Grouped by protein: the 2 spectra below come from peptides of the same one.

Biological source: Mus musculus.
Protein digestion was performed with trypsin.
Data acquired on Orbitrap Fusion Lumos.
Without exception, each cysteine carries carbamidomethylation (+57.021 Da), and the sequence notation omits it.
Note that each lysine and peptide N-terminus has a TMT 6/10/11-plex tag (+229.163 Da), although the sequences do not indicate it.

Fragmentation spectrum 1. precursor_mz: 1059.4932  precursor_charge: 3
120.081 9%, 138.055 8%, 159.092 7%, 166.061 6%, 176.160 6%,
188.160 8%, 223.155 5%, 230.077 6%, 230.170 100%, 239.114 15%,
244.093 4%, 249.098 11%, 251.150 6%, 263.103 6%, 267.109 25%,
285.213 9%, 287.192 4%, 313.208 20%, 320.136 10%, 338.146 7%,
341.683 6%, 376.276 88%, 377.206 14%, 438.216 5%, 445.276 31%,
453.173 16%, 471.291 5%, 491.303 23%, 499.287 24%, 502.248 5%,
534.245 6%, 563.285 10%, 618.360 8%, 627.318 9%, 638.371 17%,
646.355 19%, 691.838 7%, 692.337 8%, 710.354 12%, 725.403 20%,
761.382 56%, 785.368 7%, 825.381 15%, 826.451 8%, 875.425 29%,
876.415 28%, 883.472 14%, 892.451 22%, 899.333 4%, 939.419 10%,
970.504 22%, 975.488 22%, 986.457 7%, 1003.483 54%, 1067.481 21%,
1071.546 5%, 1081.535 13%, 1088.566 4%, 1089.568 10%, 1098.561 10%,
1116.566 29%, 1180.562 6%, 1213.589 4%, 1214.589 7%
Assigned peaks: 120.081 (immonium F) | 159.092 (immonium W) | 230.170 (tag ion) | 320.136 (internal-HEA-H2O) | 338.146 (internal-HEA) | 376.276 (y1) | 377.206 (b1) | 453.173 (internal-HEAD) | 491.303 (y2) | 499.287 (b2-CH4SO) | 563.285 (b2) | 638.371 (y3) | 646.355 (b3-CH4SO) | 692.337 (b3-H2O) | 710.354 (b3) | 725.403 (y4) | 761.382 (b4-CH4SO) | 825.381 (b4) | 826.451 (y5) | 875.425 (b5-CH4SO) | 883.472 (y6) | 939.419 (b5) | 970.504 (y7) | 1003.483 (b6-CH4SO) | 1067.481 (b6) | 1081.535 (y8-NH3) | 1098.561 (y8) | 1116.566 (b7-CH4SO) | 1180.562 (b7) | 1213.589 (y9)
Interpretation: M(+15.99)WFDNQIHEADTTEDQSGTSFDK
Assignment confidence: 0.98

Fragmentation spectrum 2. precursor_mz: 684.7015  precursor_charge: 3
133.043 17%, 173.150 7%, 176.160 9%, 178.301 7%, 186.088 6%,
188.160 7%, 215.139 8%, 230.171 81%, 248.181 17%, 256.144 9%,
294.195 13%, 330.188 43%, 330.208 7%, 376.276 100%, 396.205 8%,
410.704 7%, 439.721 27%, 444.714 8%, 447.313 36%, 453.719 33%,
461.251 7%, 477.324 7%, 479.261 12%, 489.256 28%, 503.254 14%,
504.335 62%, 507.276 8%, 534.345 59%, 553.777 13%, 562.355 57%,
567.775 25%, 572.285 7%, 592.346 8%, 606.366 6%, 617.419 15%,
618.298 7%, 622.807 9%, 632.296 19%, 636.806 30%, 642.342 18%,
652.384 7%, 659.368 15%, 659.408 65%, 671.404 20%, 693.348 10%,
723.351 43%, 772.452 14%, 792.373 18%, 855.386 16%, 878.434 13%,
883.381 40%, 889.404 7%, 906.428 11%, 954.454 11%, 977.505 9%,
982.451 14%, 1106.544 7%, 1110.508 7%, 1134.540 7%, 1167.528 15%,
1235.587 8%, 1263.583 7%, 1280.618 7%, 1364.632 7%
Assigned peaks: 133.043 (immonium C(cam)) | 230.171 (tag ion) | 447.313 (y2) | 507.276 (b2) | 534.345 (y3) | 671.404 (y4) | 723.351 (b4) | 772.452 (y5) | 855.386 (a5) | 883.381 (b5) | 954.454 (a6) | 982.451 (b6) | 1110.508 (b7) | 1167.528 (b8) | 1263.583 (b9-NH3) | 1280.618 (b9) | 1364.632 (b10-NH3)
Interpretation: YNTDCVQGLTHSKA
Assignment confidence: 0.90

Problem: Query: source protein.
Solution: Sodium/potassium-transporting ATPase subunit alpha-3 (Atp1a3, Q6PIC6).

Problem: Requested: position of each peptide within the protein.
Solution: YNTDCVQGLTHSKA (45-58), MWFDNQIHEADTTEDQSGTSFDK (381-403).

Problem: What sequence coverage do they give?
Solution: 37 of 1013 residues covered (4%).